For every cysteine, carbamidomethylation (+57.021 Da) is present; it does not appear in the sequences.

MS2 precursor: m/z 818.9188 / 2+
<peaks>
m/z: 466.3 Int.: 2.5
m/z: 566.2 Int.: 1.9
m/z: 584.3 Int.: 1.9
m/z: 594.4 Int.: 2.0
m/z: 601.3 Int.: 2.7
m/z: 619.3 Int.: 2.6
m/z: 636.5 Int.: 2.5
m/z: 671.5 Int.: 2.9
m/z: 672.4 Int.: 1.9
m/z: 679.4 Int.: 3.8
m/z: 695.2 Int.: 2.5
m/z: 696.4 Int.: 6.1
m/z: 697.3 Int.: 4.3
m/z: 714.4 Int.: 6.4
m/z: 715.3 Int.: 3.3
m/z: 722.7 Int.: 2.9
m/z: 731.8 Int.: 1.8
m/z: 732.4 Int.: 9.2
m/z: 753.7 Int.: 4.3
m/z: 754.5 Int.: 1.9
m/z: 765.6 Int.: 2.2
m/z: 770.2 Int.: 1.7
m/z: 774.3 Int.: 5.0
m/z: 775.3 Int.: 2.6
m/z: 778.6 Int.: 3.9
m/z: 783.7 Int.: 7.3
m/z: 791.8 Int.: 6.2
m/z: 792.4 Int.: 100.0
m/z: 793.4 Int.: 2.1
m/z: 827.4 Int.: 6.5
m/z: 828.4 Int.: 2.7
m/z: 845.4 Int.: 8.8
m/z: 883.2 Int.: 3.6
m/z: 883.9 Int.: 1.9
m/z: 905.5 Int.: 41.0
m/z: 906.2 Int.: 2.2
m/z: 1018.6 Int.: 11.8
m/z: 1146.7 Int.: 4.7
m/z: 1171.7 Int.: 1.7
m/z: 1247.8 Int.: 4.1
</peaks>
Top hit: SSSQTQILPTQYQR (confidence 0.99)
Modified residues: none
Chemical formula: C69H113N21O25
Share of listed intensity explained: 71%
Cleavages seen: 7 of 13
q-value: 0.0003
Source protein: Golgin B1 (Golgb1, G3V6A8)
Location: 2962-2975
Organism: Rattus norvegicus
Order taken from the database: S1-Q4, P9-T10, Y12-R14
Fragment assignments:
- y3+, 466.3
- y4+, 594.4
- y6+, 792.4
- y7+, 905.5
- y8+, 1018.6
- y9+, 1146.7
- y10+, 1247.8
- b6+, 619.3
- b7+, 732.4
- b8+, 845.4
- b6-H2O+, 601.3
- b7-H2O+, 714.4
- b8-H2O+, 827.4
- y6+ iso1, 793.4

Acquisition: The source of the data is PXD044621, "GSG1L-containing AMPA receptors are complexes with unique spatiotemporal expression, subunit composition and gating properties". The sample was obtained from Rattus norvegicus. Experimental condition: material: brain membranes; extract: affinity purified protein complexes, in-gel tryptic digest. Protease used: trypsin. Analysis was carried out on LTQ Orbitrap Elite. Fragment tolerance: 0.5 m/z.